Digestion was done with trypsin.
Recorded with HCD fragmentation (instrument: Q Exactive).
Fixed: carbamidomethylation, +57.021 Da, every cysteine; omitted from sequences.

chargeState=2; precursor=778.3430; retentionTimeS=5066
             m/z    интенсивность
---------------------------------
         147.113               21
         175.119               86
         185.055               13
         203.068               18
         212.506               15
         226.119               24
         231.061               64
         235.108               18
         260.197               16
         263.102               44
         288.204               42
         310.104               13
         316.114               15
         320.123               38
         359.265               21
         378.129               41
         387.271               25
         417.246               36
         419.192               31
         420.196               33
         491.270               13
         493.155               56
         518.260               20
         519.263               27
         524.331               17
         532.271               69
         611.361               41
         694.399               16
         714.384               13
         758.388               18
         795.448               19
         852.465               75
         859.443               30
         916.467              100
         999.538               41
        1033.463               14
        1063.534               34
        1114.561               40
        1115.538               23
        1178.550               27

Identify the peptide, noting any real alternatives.
1) DDFDFGTM(+15.99)SHVIR - 99%

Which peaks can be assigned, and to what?
y1 = 175.119; y2 = 288.204; y3 = 387.271; y4 = 524.331; y5 = 611.361; y7 = 859.443; y8 = 916.467; y9 = 1063.534; y9++ = 532.271; y10 = 1178.550; b2 = 231.061; b3 = 378.129; b4 = 493.155; y6-CH4SO = 694.399; y7-CH4SO = 795.448; y8-CH4SO = 852.465; y9-CH4SO = 999.538; y10-CH4SO = 1114.561; a2 = 203.068; internal DF-CO = 235.108; internal DF = 263.102; internal DFG = 320.123

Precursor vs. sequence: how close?
m/z (calc) = 778.3459; error = -3.8 ppm.

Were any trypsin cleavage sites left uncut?
The peptide contains none.

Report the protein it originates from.
proton-translocating NAD(P)(+) transhydrogenase (Nnt, A0A8I6A0P0), residues 467 to 479.